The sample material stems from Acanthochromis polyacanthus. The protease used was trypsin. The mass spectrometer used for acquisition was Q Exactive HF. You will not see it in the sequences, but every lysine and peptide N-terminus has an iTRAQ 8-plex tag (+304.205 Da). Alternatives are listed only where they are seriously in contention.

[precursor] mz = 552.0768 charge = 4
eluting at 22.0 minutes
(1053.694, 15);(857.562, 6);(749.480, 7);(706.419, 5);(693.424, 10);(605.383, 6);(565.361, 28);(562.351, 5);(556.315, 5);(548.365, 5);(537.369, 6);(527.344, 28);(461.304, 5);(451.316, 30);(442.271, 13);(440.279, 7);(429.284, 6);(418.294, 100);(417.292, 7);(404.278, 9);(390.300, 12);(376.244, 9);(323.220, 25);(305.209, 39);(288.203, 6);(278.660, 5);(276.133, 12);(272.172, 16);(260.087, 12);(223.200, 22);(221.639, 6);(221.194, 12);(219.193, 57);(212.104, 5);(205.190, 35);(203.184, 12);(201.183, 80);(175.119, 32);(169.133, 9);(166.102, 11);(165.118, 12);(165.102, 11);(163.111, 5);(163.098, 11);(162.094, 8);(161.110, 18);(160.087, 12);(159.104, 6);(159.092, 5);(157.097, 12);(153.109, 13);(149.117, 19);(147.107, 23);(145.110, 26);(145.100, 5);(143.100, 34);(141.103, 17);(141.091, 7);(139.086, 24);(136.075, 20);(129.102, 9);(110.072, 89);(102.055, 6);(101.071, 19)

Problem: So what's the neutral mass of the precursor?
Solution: 2204.278 Da, where the mass equals 4 times (m/z − 1.00728).

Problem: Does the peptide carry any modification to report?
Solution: The answer is no.

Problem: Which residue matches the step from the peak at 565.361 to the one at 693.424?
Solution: A residue mass of 128.059, that of glutamine (Q), matches the observed gap of 128.063.

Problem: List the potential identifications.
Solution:
#1 IFQTSDGVPVHLKR (prob. 0.99)

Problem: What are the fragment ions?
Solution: imm(Q) (101.071) | imm(H) (110.072) | y_1 (175.119) | int(SDG) (260.087) | a_1 (390.300) | b_1 (418.294) | y_4++ (429.284) | y_9+++ (442.271) | y_6++ (527.344) | a_2 (537.369) | b_2 (565.361) | b_3 (693.424) | y_10++ (706.419) | y_4 (857.562)

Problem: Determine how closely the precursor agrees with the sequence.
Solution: The calculated value is m/z 552.0796, and the resulting error is -5.0 ppm.

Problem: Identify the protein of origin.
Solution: Cytochrome c oxidase subunit 7A2-like, mitochondrial (A0A3Q1EZU5), residues 67 to 80.

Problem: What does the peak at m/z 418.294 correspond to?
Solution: Peak m/z 418.294 -> b_1: the first residue (I), charge 1+.